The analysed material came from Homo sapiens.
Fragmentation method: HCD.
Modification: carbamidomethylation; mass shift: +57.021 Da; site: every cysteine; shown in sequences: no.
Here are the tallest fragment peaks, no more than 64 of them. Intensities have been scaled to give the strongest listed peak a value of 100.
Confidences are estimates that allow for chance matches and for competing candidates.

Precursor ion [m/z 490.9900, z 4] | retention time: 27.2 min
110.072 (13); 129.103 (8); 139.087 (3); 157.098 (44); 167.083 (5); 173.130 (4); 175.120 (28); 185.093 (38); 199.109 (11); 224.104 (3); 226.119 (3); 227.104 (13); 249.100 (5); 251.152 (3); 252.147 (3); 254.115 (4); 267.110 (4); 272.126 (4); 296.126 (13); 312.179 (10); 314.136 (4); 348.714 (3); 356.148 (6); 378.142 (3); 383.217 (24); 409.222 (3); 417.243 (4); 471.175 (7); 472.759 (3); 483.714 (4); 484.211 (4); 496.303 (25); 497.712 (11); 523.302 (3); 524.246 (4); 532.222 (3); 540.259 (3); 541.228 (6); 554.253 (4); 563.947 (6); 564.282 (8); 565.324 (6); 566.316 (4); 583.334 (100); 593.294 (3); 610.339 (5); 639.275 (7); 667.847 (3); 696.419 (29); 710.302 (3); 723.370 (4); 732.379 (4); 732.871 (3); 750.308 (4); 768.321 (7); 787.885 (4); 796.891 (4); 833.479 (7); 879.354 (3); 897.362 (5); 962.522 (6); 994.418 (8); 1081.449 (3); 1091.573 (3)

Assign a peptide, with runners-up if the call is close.
  SPSPEEDKEEHISLAHR, probability 0.99

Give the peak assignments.
110.072	immonium H
157.098	a(2)
167.083	b(2)-H2O
175.120	y(1)
185.093	b(2)
199.109	internal PE-CO
227.104	internal PE
249.100	internal EH-H2O
251.152	internal HI
254.115	b(3)-H2O
267.110	internal EH
272.126	b(3)
296.126	internal SPE-H2O
312.179	y(2)
314.136	internal SPE
348.714	y(6)(2+)
356.148	internal PEE
383.217	y(3)
409.222	internal SLAH
417.243	y(7)(2+)
471.175	internal PEED
472.759	y(8)-H2O(2+)
496.303	y(4)
524.246	internal KEEH
563.947	y(14)(3+)
564.282	y(14)(3+)+i
565.324	y(5)-H2O
583.334	y(5)
610.339	y(10)(2+)
667.847	y(11)(2+)
696.419	y(6)
723.370	y(12)-H2O(2+)
787.885	y(13)-H2O(2+)
796.891	y(13)(2+)
833.479	y(7)
962.522	y(8)
1091.573	y(9)